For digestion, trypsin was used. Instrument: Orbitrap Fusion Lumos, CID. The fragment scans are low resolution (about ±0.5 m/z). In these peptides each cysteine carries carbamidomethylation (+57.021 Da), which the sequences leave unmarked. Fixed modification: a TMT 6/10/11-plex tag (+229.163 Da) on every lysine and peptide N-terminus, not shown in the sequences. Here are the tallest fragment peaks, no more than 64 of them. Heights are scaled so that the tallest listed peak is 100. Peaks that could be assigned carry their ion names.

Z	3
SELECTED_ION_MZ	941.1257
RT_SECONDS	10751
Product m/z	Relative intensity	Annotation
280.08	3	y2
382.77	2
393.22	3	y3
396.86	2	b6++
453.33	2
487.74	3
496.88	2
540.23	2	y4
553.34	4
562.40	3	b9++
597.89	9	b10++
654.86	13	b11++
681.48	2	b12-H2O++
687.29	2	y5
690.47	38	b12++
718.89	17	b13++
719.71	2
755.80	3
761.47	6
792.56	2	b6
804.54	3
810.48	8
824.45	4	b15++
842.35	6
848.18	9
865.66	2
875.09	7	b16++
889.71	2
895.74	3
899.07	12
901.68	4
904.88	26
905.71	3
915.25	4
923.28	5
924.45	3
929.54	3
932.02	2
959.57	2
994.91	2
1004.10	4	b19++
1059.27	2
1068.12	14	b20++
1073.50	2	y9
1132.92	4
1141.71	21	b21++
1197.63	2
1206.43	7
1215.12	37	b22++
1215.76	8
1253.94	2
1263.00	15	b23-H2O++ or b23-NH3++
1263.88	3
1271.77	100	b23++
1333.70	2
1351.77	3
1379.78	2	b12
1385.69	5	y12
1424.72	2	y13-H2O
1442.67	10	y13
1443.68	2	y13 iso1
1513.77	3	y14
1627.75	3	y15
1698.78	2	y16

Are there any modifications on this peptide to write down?
Modifications to report: none.

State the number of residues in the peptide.
Residues: 25.

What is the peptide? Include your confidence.
HTGPGILSMANAGPNTNGSQFFICT
Confidence in the match: high, 99%